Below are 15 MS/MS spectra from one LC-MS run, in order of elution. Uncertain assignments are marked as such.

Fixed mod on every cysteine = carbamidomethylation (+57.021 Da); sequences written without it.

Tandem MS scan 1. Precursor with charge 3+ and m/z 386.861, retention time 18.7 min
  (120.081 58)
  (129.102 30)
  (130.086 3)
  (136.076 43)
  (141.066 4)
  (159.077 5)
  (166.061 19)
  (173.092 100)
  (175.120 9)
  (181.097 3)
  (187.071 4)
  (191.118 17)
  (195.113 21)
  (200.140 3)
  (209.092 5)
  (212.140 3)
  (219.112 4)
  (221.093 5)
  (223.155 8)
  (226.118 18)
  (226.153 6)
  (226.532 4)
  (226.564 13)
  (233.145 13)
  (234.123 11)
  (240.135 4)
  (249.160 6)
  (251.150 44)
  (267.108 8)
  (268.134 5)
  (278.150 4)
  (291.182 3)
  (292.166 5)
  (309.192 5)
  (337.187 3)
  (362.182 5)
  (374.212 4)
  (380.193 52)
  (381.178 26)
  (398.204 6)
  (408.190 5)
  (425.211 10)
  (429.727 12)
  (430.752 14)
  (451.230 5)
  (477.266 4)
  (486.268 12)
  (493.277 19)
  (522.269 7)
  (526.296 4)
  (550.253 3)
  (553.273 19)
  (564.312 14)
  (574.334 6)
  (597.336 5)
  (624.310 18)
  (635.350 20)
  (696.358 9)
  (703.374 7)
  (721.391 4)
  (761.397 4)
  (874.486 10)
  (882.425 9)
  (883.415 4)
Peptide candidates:
* LYGEYEKEK	90%
Monoisotopic mass: 1157.5605 Da
Cleavages seen: 3 of 8
Species: Fervidobacterium pennivorans
What each peak is: {"696.358": "y5", "882.425": "y7", "883.415": "b7", "129.102": "y1-H2O", "130.086": "y1-NH3", "249.160": "a2", "381.178": "precursor-NH3+++", "136.076": "immonium Y"}

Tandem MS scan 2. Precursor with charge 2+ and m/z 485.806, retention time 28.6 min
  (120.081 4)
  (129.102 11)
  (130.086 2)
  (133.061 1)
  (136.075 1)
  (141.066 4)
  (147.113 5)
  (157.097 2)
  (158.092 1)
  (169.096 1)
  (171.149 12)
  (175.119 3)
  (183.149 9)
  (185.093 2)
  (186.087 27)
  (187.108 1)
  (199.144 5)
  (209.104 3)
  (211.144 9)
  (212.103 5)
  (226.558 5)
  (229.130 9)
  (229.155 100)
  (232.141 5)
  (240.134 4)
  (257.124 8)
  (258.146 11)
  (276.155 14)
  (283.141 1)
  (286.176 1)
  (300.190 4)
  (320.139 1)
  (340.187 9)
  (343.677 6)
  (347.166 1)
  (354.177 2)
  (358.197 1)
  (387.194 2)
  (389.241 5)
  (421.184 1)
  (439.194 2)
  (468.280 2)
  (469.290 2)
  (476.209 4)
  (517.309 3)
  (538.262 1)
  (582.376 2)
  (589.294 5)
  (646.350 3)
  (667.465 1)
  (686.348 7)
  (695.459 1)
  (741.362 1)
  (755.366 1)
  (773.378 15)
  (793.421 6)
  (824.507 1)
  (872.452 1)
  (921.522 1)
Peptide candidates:
* RALQILEK	70%
What each peak is: {"147.113": "y1", "276.155": "y2", "389.241": "y3", "469.290": "b4", "582.376": "b5", "695.459": "b6", "824.507": "b7", "129.102": "y1-H2O", "130.086": "y1-NH3", "258.146": "y2-H2O", "667.465": "a6"}

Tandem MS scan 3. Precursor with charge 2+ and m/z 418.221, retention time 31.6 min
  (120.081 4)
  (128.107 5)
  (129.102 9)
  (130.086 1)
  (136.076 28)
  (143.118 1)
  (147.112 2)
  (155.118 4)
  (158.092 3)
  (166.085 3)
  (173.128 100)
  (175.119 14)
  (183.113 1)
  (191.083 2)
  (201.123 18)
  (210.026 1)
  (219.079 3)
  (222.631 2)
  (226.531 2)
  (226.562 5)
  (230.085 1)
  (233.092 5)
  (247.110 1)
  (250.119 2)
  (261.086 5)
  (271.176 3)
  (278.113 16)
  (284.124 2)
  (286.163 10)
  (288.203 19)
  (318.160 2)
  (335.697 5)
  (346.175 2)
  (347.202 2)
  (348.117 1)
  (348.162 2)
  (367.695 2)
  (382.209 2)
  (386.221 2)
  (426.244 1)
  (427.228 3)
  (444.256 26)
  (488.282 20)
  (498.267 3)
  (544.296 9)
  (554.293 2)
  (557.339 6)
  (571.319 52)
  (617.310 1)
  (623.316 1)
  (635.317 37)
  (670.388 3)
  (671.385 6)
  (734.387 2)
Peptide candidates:
* TVM(ox)AEIR	99%
Monoisotopic mass: 834.4269 Da
Cleavages seen: 5 of 6
Species: Fervidobacterium pennivorans
What each peak is: {"175.119": "y1", "288.203": "y2", "488.282": "y4", "635.317": "y5", "318.160": "y5++", "734.387": "y6", "367.695": "y6++", "201.123": "b2", "348.162": "b3", "158.092": "y1-NH3", "271.176": "y2-NH3", "571.319": "y5-CH4SO", "617.310": "y5-H2O", "286.163": "y5-CH4SO++", "670.388": "y6-CH4SO", "335.697": "y6-CH4SO++", "183.113": "b2-H2O", "173.128": "a2", "386.221": "precursor-CH4SO++", "191.083": "int(M(ox)A-CO)", "219.079": "int(M(ox)A)", "247.110": "int(VM(ox))"}

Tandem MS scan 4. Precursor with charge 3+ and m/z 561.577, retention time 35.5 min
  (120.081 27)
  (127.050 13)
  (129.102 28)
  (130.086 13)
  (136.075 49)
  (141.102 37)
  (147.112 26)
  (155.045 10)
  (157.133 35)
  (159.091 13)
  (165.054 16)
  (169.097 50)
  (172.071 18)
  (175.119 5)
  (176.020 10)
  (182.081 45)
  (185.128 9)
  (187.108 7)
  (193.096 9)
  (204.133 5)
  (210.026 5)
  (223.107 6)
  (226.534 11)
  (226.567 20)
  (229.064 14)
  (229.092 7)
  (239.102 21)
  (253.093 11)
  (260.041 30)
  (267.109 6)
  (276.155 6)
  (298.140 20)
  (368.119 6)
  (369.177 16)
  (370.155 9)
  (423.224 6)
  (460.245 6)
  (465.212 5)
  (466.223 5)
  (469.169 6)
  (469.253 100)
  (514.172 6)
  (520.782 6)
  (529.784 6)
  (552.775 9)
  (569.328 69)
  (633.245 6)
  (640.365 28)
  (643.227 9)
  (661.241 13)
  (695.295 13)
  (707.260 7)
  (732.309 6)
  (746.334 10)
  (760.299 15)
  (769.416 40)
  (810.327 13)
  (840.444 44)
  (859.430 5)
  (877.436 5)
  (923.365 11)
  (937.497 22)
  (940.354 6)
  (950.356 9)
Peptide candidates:
* EHCSFVIDTENM(ox)GK	90%
Monoisotopic mass: 1681.7076 Da
Cleavages seen: 9 of 13
Species: Fervidobacterium pennivorans
What each peak is: {"147.112": "y1", "204.133": "y2", "465.212": "y4", "695.295": "y6", "810.327": "y7", "267.109": "b2", "514.172": "b4", "661.241": "b5", "760.299": "b6", "129.102": "y1-H2O", "130.086": "y1-NH3", "187.108": "y2-NH3", "746.334": "y7-CH4SO", "643.227": "b5-H2O", "633.245": "a5", "732.309": "a6", "120.081": "immonium F"}

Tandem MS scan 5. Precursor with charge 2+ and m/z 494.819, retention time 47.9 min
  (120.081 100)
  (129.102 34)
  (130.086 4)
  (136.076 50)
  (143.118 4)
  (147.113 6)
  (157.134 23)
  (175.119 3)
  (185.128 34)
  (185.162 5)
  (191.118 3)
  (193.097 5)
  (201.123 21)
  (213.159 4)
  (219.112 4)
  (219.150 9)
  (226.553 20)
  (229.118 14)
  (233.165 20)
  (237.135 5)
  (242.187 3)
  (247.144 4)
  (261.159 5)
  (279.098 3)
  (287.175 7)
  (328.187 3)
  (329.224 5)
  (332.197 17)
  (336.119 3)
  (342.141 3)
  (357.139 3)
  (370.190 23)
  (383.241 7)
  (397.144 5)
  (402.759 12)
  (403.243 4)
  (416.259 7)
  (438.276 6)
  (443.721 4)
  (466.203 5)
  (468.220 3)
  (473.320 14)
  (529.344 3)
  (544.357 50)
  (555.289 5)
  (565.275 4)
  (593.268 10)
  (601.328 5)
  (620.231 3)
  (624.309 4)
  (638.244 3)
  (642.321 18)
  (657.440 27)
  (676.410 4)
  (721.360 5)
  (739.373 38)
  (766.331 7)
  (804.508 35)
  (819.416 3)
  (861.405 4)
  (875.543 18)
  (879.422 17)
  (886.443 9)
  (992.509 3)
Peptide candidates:
* IAFIAGLRK	99%
Monoisotopic mass: 987.6229 Da
Cleavages seen: 6 of 8
Species: Fervidobacterium pennivorans
What each peak is: {"147.113": "y1", "473.320": "y4", "544.357": "y5", "657.440": "y6", "329.224": "y6++", "804.508": "y7", "402.759": "y7++", "875.543": "y8", "438.276": "y8++", "185.128": "b2", "332.197": "b3", "129.102": "y1-H2O", "130.086": "y1-NH3", "157.134": "a2", "191.118": "int(AF-CO)", "219.112": "int(AF)", "233.165": "int(FI-CO)", "261.159": "int(FI)", "120.081": "immonium F"}

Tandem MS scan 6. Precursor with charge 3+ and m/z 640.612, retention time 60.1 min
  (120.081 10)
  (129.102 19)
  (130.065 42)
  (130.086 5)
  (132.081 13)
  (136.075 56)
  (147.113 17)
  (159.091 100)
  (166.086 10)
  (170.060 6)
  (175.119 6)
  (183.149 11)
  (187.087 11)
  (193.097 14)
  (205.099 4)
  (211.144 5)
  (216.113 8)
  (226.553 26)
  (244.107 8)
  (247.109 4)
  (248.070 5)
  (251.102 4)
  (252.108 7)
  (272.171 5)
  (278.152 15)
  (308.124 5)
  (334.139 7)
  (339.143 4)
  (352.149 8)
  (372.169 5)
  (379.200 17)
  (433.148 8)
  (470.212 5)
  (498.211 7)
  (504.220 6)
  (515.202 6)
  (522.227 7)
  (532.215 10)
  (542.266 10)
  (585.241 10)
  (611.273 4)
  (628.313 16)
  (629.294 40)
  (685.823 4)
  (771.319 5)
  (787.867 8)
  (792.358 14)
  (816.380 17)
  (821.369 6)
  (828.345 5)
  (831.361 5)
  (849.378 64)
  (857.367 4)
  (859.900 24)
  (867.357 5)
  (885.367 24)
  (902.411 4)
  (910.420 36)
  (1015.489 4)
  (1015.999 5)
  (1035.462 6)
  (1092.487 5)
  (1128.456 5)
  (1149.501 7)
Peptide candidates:
* VM(ox)NHSWGGWGYSYTMK	99%
Monoisotopic mass: 1918.8131 Da
Cleavages seen: 13 of 15
What each peak is: {"147.113": "y1", "278.152": "y2", "379.200": "y3", "542.266": "y4", "629.294": "y5", "792.358": "y6", "849.378": "y7", "1035.462": "y8", "1092.487": "y9", "1149.501": "y10", "247.109": "b2", "498.211": "b4", "585.241": "b5", "771.319": "b6", "828.345": "b7", "885.367": "b8", "1128.456": "b10", "129.102": "y1-H2O", "130.086": "y1-NH3", "831.361": "y7-H2O", "821.369": "b8-CH4SO", "867.357": "b8-H2O", "857.367": "a8", "216.113": "int(WG-CO)", "244.107": "int(WG)", "251.102": "int(YS)", "252.108": "int(NH)", "308.124": "int(GYS)", "334.139": "int(SYT-H2O)", "339.143": "int(NHS)", "352.149": "int(SYT)", "136.075": "immonium Y", "159.091": "immonium W"}

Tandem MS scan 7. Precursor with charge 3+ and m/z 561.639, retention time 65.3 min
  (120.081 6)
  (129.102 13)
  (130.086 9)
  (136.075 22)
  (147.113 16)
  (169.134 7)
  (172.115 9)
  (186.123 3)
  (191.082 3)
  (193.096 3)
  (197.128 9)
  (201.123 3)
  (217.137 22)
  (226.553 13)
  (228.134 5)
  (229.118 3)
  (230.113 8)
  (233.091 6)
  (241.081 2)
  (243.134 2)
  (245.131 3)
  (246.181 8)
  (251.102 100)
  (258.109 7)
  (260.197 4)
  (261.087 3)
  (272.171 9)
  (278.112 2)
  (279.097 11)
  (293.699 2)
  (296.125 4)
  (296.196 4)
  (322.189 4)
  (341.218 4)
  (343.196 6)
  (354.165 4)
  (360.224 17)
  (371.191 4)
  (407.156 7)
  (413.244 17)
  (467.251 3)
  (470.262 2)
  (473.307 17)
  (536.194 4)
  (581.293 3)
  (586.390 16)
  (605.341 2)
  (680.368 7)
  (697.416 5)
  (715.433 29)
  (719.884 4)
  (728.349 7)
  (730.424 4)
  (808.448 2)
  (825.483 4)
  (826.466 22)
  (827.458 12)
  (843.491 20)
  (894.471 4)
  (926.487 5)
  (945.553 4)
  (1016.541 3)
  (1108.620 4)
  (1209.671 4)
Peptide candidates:
* MLTQTYSKVEEILK	99%
Monoisotopic mass: 1681.8961 Da
Cleavages seen: 7 of 13
Species: Fervidobacterium pennivorans
What each peak is: {"147.113": "y1", "260.197": "y2", "730.424": "y6", "945.553": "y8", "1108.620": "y9", "1209.671": "y10", "605.341": "y10++", "719.884": "y12++", "245.131": "b2", "129.102": "y1-H2O", "130.086": "y1-NH3", "217.137": "a2", "136.075": "immonium Y"}

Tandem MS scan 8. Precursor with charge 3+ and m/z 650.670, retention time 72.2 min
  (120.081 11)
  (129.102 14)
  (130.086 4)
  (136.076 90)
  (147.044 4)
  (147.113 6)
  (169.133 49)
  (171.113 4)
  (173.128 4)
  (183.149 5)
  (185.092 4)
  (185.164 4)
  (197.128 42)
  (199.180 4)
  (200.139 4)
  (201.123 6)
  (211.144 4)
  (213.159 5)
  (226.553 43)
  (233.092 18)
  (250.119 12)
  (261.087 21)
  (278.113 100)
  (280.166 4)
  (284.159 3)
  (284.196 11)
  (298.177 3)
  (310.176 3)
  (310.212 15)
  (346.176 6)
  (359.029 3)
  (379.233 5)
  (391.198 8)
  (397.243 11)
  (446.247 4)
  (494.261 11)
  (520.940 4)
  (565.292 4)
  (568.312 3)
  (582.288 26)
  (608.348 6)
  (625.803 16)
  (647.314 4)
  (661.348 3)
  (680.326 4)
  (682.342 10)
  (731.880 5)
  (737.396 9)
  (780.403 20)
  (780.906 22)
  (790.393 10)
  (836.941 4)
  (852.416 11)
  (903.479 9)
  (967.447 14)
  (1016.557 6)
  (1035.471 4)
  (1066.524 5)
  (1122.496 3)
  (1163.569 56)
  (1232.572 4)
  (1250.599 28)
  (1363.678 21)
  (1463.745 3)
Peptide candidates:
* YNLPVLSPVDDEGRFTK	99%
Monoisotopic mass: 1948.9894 Da
Cleavages seen: 12 of 16
Species: Fervidobacterium pennivorans
What each peak is: {"147.113": "y1", "608.348": "y5", "737.396": "y6", "852.416": "y7", "967.447": "y8", "1066.524": "y9", "1163.569": "y10", "582.288": "y10++", "1250.599": "y11", "625.803": "y11++", "1363.678": "y12", "682.342": "y12++", "731.880": "y13++", "780.403": "y14++", "836.941": "y15++", "278.113": "b2", "391.198": "b3", "129.102": "y1-H2O", "130.086": "y1-NH3", "1232.572": "y11-H2O", "261.087": "b2-NH3", "250.119": "a2", "169.133": "int(PV-CO)", "173.128": "int(LS-CO)", "183.149": "int(LP-CO)", "185.092": "int(SP)", "185.164": "int(VL-CO)", "197.128": "int(PV)", "201.123": "int(LS)", "211.144": "int(LP)", "213.159": "int(VL)", "280.166": "int(LSP-H2O)", "284.159": "int(SPV)", "298.177": "int(LSP)", "310.212": "int(LPV)", "397.243": "int(PVLS)", "120.081": "immonium F", "136.076": "immonium Y", "780.906": "y14++ 13C"}
Likely interfering peptide: LGLLIEETVNAK/2 at m/z 650.38, with b2 171.113, b3 284.196, y6 661.348, y7 790.393, y8 903.479, y9 1016.557

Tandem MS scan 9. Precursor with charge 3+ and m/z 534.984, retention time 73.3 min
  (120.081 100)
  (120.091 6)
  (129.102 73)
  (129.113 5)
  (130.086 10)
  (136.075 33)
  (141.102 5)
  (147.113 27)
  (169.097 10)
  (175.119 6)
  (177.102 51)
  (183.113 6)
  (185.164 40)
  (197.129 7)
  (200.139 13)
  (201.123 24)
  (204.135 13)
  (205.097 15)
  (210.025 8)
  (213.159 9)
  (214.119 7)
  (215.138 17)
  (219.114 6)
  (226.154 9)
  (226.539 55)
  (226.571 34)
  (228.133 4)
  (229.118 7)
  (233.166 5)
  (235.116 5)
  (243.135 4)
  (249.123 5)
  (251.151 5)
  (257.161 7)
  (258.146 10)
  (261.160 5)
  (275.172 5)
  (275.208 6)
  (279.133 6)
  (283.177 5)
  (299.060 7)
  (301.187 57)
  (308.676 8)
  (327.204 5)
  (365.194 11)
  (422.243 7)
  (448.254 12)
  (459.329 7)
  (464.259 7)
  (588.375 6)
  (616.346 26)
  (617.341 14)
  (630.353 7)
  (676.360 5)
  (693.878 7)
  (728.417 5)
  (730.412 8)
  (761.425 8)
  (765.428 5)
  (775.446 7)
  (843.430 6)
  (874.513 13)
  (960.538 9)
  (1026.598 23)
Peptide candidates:
* IVNIHPSLLPAFPGK	99%
Monoisotopic mass: 1601.9293 Da
Cleavages seen: 10 of 14
Species: Fervidobacterium pennivorans
What each peak is: {"147.113": "y1", "204.135": "y2", "301.187": "y3", "448.254": "y4", "616.346": "y6", "308.676": "y6++", "1026.598": "y10", "213.159": "b2", "327.204": "b3", "761.425": "b7", "874.513": "b8", "129.102": "y1-H2O", "130.086": "y1-NH3", "283.177": "y3-H2O", "185.164": "a2", "365.194": "int(NIH)", "464.259": "int(VNIH)", "120.081": "immonium F"}

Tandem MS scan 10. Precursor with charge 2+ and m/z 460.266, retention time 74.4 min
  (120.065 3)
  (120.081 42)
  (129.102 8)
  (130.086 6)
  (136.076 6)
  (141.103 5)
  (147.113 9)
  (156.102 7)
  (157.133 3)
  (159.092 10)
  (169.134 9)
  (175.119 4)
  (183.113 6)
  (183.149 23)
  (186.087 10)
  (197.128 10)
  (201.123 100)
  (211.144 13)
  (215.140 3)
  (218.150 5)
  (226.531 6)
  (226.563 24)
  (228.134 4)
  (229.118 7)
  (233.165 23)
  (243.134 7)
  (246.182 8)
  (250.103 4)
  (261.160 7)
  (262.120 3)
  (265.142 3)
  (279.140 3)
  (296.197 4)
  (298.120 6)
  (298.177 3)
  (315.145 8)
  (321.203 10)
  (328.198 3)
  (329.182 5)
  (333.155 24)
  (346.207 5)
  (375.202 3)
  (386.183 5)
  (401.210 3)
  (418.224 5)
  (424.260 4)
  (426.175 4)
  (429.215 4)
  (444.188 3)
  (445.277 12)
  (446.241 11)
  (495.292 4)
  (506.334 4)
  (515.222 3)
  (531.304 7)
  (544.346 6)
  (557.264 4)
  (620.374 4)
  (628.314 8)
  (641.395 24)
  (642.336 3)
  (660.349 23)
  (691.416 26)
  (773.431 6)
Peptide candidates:
* DIANFLVK	95%
Monoisotopic mass: 918.5175 Da
Cleavages seen: 5 of 7
Species: Fervidobacterium pennivorans
What each peak is: {"147.113": "y1", "246.182": "y2", "506.334": "y4", "620.374": "y5", "691.416": "y6", "346.207": "y6++", "229.118": "b2", "773.431": "b7", "129.102": "y1-H2O", "130.086": "y1-NH3", "201.123": "a2", "333.155": "int(ANF)", "375.202": "int(NFL)", "446.241": "int(IANF)", "120.081": "immonium F"}

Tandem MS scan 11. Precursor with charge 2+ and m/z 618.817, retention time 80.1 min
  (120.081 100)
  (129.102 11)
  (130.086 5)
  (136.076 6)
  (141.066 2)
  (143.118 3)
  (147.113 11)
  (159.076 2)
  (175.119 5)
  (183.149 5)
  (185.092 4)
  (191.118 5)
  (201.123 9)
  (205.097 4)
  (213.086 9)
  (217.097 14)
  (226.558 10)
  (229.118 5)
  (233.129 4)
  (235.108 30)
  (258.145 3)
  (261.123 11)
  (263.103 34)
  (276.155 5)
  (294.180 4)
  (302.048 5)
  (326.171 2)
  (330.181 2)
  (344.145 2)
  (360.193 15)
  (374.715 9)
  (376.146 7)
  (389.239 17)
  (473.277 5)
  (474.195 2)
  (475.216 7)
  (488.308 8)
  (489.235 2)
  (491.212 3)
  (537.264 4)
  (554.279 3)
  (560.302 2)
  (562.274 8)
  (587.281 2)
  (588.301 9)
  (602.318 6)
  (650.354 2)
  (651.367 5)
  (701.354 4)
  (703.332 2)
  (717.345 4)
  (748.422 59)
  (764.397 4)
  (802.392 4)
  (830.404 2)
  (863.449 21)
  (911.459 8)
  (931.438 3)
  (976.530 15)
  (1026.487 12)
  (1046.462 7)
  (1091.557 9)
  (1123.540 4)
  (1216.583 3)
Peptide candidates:
* LPDFNINEFK	99%
Monoisotopic mass: 1235.6186 Da
Cleavages seen: 8 of 9
Species: Fervidobacterium pennivorans
What each peak is: {"147.113": "y1", "294.180": "y2", "537.264": "y4", "650.354": "y5", "764.397": "y6", "911.459": "y7", "1026.487": "y8", "1123.540": "y9", "562.274": "y9++", "326.171": "b3", "587.281": "b5", "129.102": "y1-H2O", "130.086": "y1-NH3", "183.149": "a2", "474.195": "int(PDFN)", "120.081": "immonium F"}

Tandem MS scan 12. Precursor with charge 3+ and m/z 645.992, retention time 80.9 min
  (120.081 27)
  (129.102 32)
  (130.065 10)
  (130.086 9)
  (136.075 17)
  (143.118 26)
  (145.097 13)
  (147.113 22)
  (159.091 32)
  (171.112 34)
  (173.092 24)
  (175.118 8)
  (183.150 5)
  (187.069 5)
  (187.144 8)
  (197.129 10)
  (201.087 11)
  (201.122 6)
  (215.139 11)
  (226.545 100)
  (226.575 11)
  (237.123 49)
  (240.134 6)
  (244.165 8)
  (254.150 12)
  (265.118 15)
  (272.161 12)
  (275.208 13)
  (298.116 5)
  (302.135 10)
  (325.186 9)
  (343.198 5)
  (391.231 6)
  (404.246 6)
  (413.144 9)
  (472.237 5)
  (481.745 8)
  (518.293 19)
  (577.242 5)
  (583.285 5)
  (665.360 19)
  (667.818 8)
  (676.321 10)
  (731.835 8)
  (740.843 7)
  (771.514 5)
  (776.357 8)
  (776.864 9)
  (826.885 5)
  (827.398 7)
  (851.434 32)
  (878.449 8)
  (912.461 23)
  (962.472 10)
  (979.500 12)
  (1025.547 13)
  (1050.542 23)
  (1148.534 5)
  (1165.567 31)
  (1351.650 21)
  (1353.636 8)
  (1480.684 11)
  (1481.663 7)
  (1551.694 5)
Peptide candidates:
* LGLTAEWDAQWFNEKK	99%
Monoisotopic mass: 1934.9527 Da
Cleavages seen: 14 of 15
Species: Fervidobacterium pennivorans
What each peak is: {"147.113": "y1", "275.208": "y2", "404.246": "y3", "518.293": "y4", "665.360": "y5", "851.434": "y6", "979.500": "y7", "1050.542": "y8", "1165.567": "y9", "583.285": "y9++", "1351.650": "y10", "676.321": "y10++", "1480.684": "y11", "740.843": "y11++", "1551.694": "y12", "776.357": "y12++", "826.885": "y13++", "171.112": "b2", "129.102": "y1-H2O", "130.086": "y1-NH3", "962.472": "y7-NH3", "481.745": "y7-NH3++", "1148.534": "y9-NH3", "667.818": "y10-NH3++", "731.835": "y11-H2O++", "143.118": "a2", "145.097": "int(TA-CO)", "173.092": "int(TA)", "187.069": "int(DA)", "187.144": "int(LT-CO)", "197.129": "int(LT-H2O)", "201.087": "int(AE)", "215.139": "int(LT)", "254.150": "int(GLT-H2O)", "272.161": "int(GLT)", "302.135": "int(TAE)", "343.198": "int(GLTA)", "577.242": "int(WFNE)", "120.081": "immonium F", "159.091": "immonium W", "776.864": "y12++ 13C"}

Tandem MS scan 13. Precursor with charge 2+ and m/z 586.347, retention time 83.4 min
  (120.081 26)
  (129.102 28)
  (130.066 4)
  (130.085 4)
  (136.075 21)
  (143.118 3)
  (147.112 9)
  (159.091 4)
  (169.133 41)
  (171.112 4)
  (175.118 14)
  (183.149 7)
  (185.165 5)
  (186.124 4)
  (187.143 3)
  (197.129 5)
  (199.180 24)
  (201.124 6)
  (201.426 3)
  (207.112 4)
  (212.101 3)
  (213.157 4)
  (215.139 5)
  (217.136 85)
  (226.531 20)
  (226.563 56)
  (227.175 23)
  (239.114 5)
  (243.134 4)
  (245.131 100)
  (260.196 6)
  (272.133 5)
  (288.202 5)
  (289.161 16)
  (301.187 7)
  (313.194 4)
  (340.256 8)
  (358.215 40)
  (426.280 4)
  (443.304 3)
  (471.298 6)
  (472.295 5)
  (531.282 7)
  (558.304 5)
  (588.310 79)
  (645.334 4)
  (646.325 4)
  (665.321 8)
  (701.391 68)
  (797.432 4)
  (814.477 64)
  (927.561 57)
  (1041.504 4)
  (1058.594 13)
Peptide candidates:
* IMILIGLENR	99%
Monoisotopic mass: 1170.6795 Da
Cleavages seen: 8 of 9
Species: Fervidobacterium pennivorans
What each peak is: {"175.118": "y1", "289.161": "y2", "531.282": "y4", "588.310": "y5", "701.391": "y6", "814.477": "y7", "927.561": "y8", "1058.594": "y9", "245.131": "b2", "358.215": "b3", "471.298": "b4", "272.133": "y2-NH3", "217.136": "a2", "443.304": "a4", "143.118": "int(IG-CO)", "171.112": "int(IG)", "199.180": "int(IL-CO)", "215.139": "int(LE-CO)", "227.175": "int(IL)", "243.134": "int(LE)", "340.256": "int(ILI)"}

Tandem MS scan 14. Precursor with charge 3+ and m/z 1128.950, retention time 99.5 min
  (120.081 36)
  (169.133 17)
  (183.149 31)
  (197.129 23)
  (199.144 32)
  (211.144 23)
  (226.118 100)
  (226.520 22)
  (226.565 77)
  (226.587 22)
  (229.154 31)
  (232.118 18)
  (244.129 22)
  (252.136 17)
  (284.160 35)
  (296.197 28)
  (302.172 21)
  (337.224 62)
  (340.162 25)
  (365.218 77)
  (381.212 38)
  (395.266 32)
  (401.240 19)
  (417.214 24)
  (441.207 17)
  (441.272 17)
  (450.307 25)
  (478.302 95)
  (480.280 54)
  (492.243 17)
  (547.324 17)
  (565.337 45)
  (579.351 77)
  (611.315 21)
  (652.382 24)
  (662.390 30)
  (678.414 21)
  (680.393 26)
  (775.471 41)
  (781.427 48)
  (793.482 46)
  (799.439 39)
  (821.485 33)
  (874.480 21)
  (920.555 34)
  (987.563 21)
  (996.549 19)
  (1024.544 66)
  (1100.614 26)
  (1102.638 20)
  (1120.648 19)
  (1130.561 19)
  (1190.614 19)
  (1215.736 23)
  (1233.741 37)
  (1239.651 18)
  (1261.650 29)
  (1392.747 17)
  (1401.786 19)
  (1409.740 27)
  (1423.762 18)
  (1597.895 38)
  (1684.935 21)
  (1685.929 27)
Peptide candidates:
* IIADKETETVLGMSIVSPVATELIMEGVIAVR	60%
What each peak is: {"874.480": "y8", "987.563": "y9", "1401.786": "y13", "1597.895": "y15", "799.439": "y15++", "1684.935": "y16", "1685.929": "y16 13C"}

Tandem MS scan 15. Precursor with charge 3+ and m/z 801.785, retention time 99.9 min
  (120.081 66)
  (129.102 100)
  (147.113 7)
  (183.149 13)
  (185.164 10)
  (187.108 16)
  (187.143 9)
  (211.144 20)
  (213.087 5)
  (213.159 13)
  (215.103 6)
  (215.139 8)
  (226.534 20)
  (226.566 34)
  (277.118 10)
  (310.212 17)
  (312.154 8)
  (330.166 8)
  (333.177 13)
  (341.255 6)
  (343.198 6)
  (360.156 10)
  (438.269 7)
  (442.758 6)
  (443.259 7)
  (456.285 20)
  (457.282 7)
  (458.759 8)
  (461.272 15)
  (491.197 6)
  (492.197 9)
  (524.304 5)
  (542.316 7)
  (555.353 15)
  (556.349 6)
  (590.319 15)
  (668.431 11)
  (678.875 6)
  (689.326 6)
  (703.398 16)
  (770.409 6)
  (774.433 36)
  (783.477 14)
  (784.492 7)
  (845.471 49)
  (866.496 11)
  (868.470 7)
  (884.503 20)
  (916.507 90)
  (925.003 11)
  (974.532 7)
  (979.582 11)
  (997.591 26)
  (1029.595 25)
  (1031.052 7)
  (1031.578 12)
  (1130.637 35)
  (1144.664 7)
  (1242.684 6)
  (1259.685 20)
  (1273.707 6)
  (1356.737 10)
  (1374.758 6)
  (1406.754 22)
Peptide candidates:
* DVKLVIDTLFETIAAALEKGEK	99%
Monoisotopic mass: 2402.3308 Da
Cleavages seen: 18 of 21
Species: Fervidobacterium pennivorans
What each peak is: {"147.113": "y1", "333.177": "y3", "461.272": "y4", "590.319": "y5", "703.398": "y6", "774.433": "y7", "845.471": "y8", "916.507": "y9", "458.759": "y9++", "1029.595": "y10", "1130.637": "y11", "1259.685": "y12", "1406.754": "y13", "868.470": "y16++", "925.003": "y17++", "974.532": "y18++", "215.103": "b2", "343.198": "b3", "456.285": "b4", "555.353": "b5", "668.431": "b6", "884.503": "b8", "442.758": "b8++", "997.591": "b9", "1144.664": "b10", "1273.707": "b11", "1374.758": "b12", "129.102": "y1-H2O", "443.259": "y4-H2O", "438.269": "b4-H2O", "866.496": "b8-H2O", "979.582": "b9-H2O", "1356.737": "b12-H2O", "678.875": "b12-H2O++", "187.108": "a2", "185.164": "int(LV-CO)", "187.143": "int(TL-CO)", "213.159": "int(LV)", "215.139": "int(TL)", "277.118": "int(FE)", "312.154": "int(IDT-H2O)", "330.166": "int(IDT)", "341.255": "int(VKL)", "120.081": "immonium F"}

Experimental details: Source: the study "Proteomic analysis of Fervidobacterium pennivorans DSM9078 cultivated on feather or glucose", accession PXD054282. Derived from Fervidobacterium pennivorans DSM 9078. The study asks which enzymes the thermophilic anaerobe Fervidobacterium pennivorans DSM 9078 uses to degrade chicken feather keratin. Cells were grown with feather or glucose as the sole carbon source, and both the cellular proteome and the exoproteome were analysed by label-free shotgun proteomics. Experimental condition: strain: DSM 9078; genome: CP003260. Proteins were digested with trypsin. Acquisition was done on Orbitrap Exploris 480.